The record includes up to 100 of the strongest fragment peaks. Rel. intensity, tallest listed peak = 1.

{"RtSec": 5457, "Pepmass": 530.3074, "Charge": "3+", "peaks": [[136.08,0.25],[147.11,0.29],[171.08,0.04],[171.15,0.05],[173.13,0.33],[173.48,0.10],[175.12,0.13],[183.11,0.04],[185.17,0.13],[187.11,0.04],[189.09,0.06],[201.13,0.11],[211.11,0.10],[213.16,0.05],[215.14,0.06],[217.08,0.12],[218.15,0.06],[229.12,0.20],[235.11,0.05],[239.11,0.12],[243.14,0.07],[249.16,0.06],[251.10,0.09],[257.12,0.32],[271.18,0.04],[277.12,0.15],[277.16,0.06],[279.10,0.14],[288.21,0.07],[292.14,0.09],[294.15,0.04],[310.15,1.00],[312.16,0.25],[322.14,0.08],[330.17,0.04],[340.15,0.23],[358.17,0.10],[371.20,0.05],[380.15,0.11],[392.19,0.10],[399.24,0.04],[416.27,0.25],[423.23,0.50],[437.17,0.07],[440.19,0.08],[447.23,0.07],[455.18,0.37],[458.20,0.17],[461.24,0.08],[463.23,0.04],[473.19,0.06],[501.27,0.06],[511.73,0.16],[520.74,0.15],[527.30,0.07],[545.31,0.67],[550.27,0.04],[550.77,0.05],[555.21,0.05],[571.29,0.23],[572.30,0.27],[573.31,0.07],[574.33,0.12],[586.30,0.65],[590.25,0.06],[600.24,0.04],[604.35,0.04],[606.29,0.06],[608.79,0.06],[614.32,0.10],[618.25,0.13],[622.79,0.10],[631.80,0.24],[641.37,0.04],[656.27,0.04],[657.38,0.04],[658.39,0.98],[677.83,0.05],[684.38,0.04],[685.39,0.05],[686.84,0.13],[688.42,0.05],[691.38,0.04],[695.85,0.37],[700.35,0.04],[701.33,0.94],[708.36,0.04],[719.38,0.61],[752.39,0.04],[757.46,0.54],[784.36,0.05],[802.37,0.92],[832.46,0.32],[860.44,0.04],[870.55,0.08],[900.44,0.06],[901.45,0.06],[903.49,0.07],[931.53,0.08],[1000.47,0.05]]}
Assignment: SGKLDAFLVLEQLR [99%]
Modified residues: none
Monoisotopic mass: 1587.8984 Da
Error: +1.2 ppm
Bond coverage: 8 of 13
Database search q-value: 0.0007
Precursor neutral mass: 1587.900 Da
Matched peaks:
| m/z | ion |
|---|---|
| 175.12 | y1 |
| 288.21 | y2 |
| 416.27 | y3 |
| 545.31 | y4 |
| 658.39 | y5 |
| 757.46 | y6 |
| 870.55 | y7 |
| 501.27 | b5 |
| 719.38 | b7 |
| 832.46 | b8 |
| 931.53 | b9 |
| 271.18 | y2-17 |
| 399.24 | y3-17 |
| 527.30 | y4-18 |
| 641.37 | y5-17 |
| 691.38 | a7 |
| 371.20 | internal-LEQ |
| 447.23 | internal-LDAF |

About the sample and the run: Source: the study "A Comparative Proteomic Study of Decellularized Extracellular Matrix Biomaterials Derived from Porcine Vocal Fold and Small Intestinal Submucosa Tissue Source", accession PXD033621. Species of origin: Sus scrofa. The study compares the proteomes of decellularized extracellular matrix (dECM) biomaterials from two porcine tissue sources. Native vocal fold tissue, vocal fold dECM, and a commercial small intestinal submucosa dECM were each analysed in six runs. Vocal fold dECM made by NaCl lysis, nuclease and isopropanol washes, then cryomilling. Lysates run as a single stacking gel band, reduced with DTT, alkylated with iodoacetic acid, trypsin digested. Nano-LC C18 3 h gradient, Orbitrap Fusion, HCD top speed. The sample: material: small intestinal submucosa; treatment: decellularized (commercial). Proteolysis was carried out with trypsin. Instrument for these spectra: Orbitrap Fusion.